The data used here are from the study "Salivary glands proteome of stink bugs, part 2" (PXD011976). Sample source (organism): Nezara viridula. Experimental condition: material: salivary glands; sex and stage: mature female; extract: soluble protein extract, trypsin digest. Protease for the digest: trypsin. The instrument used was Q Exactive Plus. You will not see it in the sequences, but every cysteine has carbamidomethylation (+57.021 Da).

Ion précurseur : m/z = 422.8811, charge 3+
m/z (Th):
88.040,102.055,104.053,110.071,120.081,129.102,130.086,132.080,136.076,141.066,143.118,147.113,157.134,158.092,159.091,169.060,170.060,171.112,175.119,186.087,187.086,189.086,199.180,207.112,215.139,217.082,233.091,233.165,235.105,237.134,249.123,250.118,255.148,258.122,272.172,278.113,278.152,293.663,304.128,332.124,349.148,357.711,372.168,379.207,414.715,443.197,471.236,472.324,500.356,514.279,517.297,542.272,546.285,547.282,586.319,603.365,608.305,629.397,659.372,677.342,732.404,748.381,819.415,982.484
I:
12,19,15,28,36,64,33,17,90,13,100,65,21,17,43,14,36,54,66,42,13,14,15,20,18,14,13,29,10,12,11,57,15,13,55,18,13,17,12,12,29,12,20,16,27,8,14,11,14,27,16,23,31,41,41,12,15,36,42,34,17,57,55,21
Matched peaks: 104.053 M immonium, 110.071 H immonium, 129.102 y1-H2O, 130.086 y1-NH3, 136.076 Y immonium, 143.118 a2, 147.113 y1, 171.112 b2, 278.152 y2, 349.148 internal ANY, 372.168 internal AYH, 471.236 internal AYHV, 514.279 y4, 677.342 y5, 748.381 y6, 819.415 y7, 982.484 y8
Ranking:
- VANYAAYHVMK: 0.99
Mods: none; Precursor mass error: -1.0 ppm; Matched intensity: 40%; Bond coverage: 8 of 10; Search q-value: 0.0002